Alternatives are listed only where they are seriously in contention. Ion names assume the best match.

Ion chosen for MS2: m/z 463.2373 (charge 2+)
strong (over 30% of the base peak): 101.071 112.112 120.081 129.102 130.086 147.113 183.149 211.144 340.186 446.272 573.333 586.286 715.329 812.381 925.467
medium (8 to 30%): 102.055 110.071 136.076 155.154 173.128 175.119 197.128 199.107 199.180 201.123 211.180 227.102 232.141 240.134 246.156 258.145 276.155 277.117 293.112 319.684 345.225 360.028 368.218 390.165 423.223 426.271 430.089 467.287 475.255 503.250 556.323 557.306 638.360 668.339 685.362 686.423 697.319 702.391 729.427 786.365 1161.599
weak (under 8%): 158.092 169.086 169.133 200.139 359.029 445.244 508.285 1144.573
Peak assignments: 147.113 y1, 276.155 y2, 423.223 y3, 586.286 y4, 715.329 y5, 786.365 y6, 211.144 b2, 340.186 b3, 503.250 b4, 129.102 y1-18, 130.086 y1-17, 258.145 y2-18, 697.319 y5-18, 112.112 a1, 183.149 a2, 475.255 a4, 925.467 parent, 277.117 int(FE), 293.112 int(EY), 102.055 imm E, 120.081 imm F, 136.076 imm Y
Call: (+26)-LAEYFEK, 0.85
Monoisotopic mass: 924.4593 Da; Bond coverage: 6 of 6; Precursor neutral mass: 924.460 Da

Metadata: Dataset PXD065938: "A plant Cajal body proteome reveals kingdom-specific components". Material from Nicotiana benthamiana was analysed. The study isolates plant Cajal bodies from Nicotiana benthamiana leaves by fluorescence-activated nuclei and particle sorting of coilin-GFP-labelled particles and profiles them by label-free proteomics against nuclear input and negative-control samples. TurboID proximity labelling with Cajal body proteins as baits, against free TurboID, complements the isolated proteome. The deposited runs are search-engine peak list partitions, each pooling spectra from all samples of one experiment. Sample details: material: leaf nuclear fractions and isolated Cajal bodies; extract: fluorescence-activated sorted nuclei and particles, crosslink reversed; method: label-free, Orbitrap Exploris 480, top20 HCD; pooled peak list. Peptides were produced with trypsin as the protease. Fragments with a clear isotope pattern were recalculated as singly charged ions.